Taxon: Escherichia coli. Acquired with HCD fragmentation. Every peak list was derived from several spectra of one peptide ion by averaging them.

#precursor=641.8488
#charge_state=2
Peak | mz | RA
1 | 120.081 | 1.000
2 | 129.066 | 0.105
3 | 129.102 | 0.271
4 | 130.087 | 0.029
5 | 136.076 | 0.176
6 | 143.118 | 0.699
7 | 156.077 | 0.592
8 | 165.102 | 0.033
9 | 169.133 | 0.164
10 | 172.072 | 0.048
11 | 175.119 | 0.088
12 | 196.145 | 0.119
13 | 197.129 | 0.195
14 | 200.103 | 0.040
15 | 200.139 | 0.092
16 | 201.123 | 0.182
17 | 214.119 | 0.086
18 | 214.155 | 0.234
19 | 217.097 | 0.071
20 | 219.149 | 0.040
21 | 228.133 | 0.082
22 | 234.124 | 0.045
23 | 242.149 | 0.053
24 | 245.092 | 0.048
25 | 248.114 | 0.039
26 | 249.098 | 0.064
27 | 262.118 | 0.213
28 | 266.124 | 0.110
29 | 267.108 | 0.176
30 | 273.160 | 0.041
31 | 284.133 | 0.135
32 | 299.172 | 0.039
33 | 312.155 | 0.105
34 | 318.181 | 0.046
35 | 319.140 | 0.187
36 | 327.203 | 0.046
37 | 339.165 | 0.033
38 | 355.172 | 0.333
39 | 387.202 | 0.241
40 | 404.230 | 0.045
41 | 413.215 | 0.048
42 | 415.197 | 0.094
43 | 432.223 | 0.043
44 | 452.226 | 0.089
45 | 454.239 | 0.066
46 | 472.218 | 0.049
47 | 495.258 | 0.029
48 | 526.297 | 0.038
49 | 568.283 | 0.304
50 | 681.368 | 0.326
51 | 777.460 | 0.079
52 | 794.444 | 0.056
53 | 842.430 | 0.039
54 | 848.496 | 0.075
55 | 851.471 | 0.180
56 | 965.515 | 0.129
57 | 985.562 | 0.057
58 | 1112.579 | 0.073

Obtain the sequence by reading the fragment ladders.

Precursor m/z 641.8488, charge 2+, neutral mass 1281.683 Da.

The y series is read from the C-terminus and starts from water plus a proton (19.018):
y1 156.077: +137.059 = H
y2 284.133: +128.056 = Q
y3 355.172: +71.039 = A
y4 454.239: +99.067 = V
y5 568.283: +114.044 = N
y6 681.368: +113.085 = L/I
y7 794.444: +113.076 = L/I
y8 851.471: +57.027 = G
y9 965.515: +114.044 = N
y10 1112.579: +147.064 = F
The gap from the last y ion to the whole peptide (MH+) is 170.11, which corresponds to possibly A + V, or G + L/I (order not shown)

Stepping through the b ions from the N-terminus, beginning from a proton (1.007):
b? 318.181: +317.174 = a gap of unknown composition
b? 432.223: +114.042 = N

Result: <170.11>FNGLLNVAQH, incomplete where a mass is shown. L stands for leucine or isoleucine, which have the same mass.

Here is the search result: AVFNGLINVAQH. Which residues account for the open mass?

AV weighs 170.106, for the gap of 170.11.
Peptide mass: 1281.683 Da (calculated).

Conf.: 99%
Fragment matches:
F immonium	120.081
a2	143.118
y1	156.077
y3	355.172
y6	681.368
y5	568.283
int FN	262.118
int FNG	319.140
y8	851.471
y2-17	267.108
y2	284.133
y9	965.515
y2-18	266.124
b4-17	415.197
int IN-28	200.139
int NV	214.119
int IN	228.133
y10	1112.579
y4	454.239
y7	794.444
b5-17	472.218
int NG	172.072
int NVAQ	413.215
int INV	327.203
b3	318.181
a4	404.230
int FN-28	234.124
b4	432.223
int AQ	200.103
int VAQ	299.172